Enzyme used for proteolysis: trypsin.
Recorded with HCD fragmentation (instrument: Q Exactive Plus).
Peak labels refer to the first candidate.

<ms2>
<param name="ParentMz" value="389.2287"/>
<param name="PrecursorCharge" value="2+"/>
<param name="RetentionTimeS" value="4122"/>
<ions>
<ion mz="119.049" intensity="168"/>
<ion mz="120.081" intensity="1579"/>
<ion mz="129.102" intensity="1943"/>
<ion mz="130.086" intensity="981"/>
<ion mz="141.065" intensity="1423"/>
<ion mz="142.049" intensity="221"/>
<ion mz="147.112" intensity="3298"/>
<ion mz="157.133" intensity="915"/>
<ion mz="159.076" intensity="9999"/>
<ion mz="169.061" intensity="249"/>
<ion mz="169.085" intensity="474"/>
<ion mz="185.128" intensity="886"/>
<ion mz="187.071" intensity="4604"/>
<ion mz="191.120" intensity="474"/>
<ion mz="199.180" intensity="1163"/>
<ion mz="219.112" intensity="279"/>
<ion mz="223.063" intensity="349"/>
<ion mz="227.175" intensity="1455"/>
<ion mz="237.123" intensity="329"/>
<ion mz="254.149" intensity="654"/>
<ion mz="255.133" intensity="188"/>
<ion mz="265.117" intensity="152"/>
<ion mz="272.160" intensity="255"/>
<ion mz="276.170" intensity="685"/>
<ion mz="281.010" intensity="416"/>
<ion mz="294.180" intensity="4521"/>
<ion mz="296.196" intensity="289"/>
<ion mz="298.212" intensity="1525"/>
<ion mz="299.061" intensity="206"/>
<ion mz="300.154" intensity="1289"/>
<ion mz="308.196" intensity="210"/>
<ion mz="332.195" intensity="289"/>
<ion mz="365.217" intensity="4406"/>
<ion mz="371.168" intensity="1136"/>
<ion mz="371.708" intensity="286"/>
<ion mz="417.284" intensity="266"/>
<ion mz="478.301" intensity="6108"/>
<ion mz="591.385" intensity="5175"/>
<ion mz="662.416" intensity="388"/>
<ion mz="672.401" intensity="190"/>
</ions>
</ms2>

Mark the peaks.
159.076 -> a2; 478.301 -> y4; 591.385 -> y5; 187.071 -> b2; 294.180 -> y2; 365.217 -> y3; 147.112 -> y1; 129.102 -> y1-H2O; 120.081 -> imm(F); 298.212 -> internal ALL; 227.175 -> internal LL; 300.154 -> b3; 199.180 -> internal LL-CO; 130.086 -> y1-NH3; 157.133 -> internal AL-CO; 185.128 -> internal AL; 276.170 -> y2-H2O; 662.416 -> y6; 296.196 -> y5++; 332.195 -> internal LAF; 219.112 -> internal AF; 272.160 -> a3; 169.061 -> b2-H2O

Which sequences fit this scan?
DALLAFK [99%]

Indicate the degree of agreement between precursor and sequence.
A theoretical m/z of 389.2289 puts the error at -0.5 ppm.